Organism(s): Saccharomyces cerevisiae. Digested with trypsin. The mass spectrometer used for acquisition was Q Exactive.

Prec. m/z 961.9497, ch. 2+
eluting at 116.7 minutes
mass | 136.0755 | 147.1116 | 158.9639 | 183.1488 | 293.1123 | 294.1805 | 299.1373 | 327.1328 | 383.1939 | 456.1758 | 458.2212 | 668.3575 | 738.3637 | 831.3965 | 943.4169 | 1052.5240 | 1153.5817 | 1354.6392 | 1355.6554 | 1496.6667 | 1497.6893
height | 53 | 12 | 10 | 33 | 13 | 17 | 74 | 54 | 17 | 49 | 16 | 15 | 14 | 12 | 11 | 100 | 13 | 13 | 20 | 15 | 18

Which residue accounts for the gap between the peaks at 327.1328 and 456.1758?
Gap: 129.0430 | Match: glutamate (E) | Residue mass: 129.0426

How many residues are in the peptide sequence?
A total of 17 residues.

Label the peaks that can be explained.
147.11,y1 +K
294.18,y2 +F
668.36,y6
1052.52,y10
1153.58,y11 +T
1354.64,y13 +SN
327.13,b2 +YY
456.18,b3 +E
299.14,a2
293.11,int. YE
136.08,Y immonium

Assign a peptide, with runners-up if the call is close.
YYELSNTPATDSSSLFK
P(correct): 0.90

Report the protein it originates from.
Triacylglycerol lipase 5 (TGL5, Q12043), residues 15 to 31.

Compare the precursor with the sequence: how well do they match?
The computed m/z is 961.9545; the error is therefore -5.0 ppm.